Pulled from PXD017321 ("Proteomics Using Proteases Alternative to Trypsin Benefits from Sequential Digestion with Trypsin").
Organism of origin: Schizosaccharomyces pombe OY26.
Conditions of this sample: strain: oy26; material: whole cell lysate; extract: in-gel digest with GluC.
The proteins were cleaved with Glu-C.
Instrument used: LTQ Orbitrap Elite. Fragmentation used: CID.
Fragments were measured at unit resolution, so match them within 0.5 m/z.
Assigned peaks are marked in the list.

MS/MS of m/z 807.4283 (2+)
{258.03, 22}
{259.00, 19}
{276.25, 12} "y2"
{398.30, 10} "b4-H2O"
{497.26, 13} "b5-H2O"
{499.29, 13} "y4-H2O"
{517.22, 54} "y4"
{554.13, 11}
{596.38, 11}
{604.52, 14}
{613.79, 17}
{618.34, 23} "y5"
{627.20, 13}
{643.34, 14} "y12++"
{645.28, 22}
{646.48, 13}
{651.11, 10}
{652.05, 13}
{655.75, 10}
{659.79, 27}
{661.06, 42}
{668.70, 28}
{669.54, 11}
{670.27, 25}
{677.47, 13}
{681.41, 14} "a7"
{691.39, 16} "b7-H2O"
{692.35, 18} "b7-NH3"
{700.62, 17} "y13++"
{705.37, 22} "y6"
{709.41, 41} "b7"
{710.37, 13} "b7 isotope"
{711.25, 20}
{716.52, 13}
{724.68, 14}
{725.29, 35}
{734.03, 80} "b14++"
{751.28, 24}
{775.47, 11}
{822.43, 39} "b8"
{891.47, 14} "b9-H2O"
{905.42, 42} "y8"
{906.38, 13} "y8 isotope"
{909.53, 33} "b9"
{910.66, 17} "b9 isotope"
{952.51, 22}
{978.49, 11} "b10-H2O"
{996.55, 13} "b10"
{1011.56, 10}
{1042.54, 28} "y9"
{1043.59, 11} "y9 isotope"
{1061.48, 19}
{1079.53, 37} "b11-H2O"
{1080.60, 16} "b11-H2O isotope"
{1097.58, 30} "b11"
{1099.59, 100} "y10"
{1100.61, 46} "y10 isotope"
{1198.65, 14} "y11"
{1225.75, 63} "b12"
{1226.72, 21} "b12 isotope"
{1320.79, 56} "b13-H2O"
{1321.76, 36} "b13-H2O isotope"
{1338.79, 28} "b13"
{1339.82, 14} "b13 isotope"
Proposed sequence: ITNSVGHLSSTKIQE
Estimated probability: 0.99
Alternatives: nothing close
Precursor mass error: -0.0 ppm | Matched intensity: 68% | Bonds covered: 13 of 14 | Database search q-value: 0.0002 | From protein: Ribosome-associated molecular chaperone sks2 (sks2, Q10284) | Measured neutral mass: 1612.842 Da | Residues whose order the peaks leave open: I1-T2